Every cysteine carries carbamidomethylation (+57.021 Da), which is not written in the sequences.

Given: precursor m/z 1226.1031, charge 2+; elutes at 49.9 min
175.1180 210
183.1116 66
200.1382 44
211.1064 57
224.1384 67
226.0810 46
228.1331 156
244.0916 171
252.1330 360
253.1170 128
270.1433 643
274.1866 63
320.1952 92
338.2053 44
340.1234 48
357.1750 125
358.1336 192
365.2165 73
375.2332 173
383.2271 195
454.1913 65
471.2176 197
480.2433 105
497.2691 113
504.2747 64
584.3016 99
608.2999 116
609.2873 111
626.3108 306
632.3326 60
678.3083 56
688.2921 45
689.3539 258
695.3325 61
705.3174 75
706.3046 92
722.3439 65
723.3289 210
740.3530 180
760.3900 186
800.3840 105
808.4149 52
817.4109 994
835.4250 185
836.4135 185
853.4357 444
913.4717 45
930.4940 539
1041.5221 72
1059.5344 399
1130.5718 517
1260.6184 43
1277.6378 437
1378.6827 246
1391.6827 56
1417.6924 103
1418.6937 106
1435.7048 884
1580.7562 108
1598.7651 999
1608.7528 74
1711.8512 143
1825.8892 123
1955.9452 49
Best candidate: unknown
Observed mass: 2450.192 Da

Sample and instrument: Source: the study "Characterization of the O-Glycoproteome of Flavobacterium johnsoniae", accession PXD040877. The sample originates from Flavobacterium johnsoniae UW101. Conditions of this sample: strain: UW101; material: soluble fraction; extract: SDS-PAGE gel bands, trypsin digest. For digestion, trypsin was used. The instrument used was Orbitrap Fusion Lumos.